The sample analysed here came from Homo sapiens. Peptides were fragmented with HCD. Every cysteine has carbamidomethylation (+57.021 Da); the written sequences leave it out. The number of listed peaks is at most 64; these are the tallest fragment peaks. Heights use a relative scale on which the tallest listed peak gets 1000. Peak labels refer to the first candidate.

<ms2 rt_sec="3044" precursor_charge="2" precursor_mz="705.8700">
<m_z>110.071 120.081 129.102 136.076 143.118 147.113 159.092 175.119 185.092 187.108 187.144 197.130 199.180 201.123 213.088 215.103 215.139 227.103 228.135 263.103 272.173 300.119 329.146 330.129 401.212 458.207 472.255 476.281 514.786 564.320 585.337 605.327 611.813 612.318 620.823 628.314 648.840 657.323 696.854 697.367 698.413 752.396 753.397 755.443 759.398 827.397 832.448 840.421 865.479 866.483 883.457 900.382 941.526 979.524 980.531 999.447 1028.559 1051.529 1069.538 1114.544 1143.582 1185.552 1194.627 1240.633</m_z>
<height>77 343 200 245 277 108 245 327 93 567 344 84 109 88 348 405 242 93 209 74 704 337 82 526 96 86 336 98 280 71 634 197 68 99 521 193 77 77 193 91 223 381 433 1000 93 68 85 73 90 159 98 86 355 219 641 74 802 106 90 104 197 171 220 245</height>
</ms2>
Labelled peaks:
y1+: 175.119
y2+: 272.173
y3+: 401.212
y4+: 472.255
y5+: 585.337
y6+: 698.413
y7+: 755.443
y8+: 941.526
y9+: 1028.559
y9++: 514.786
y10+: 1143.582
y11+: 1240.633
y11++: 620.823
y11-H2O++: 611.813
y11-NH3++: 612.318
a2+: 143.118
precursor-NH3++: 697.367
PD-CO internal: 185.092
PD internal: 213.088
EP internal: 227.103
PDS internal: 300.119
imm W: 159.092
Candidate peptides:
1. GLPDSWGIIAEPR (prob. 90%)
PTMs: none | Cleavages seen: 11 of 12 | Species: Homo sapiens | Neutral mass: 1409.725 Da